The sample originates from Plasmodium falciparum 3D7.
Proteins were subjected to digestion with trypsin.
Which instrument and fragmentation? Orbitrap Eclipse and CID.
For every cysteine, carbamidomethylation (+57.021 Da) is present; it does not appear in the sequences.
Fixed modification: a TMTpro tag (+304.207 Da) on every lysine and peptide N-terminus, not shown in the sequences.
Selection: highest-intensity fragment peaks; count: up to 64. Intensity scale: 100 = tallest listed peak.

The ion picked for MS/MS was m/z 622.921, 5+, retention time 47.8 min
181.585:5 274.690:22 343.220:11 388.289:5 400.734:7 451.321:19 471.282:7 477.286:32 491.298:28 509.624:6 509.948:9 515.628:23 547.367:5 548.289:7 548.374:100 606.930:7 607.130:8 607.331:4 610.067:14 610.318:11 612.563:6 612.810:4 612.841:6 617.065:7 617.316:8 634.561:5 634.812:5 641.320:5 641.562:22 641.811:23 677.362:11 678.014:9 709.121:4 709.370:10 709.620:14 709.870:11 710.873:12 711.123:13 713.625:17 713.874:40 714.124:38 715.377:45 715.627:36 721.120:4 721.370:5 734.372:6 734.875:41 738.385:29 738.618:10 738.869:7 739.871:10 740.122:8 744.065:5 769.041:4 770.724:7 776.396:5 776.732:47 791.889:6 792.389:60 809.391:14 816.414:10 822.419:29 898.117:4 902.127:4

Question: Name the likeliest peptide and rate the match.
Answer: KEDNEEDDNKT(ph)DHPK 0.99

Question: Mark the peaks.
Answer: [(451.32, "y1"), (548.37, "y2"), (274.69, "y2 2+"), (343.22, "y3 2+"), (400.73, "y4 2+"), (509.95, "y7 3+"), (548.29, "y8 3+"), (491.30, "b3 2+"), (612.84, "b5 2+"), (677.36, "b6 2+"), (734.88, "b7 2+"), (792.39, "b8 2+"), (809.39, "b12 3+")]

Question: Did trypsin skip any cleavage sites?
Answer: 2; cleavage was missed after K1 and K10.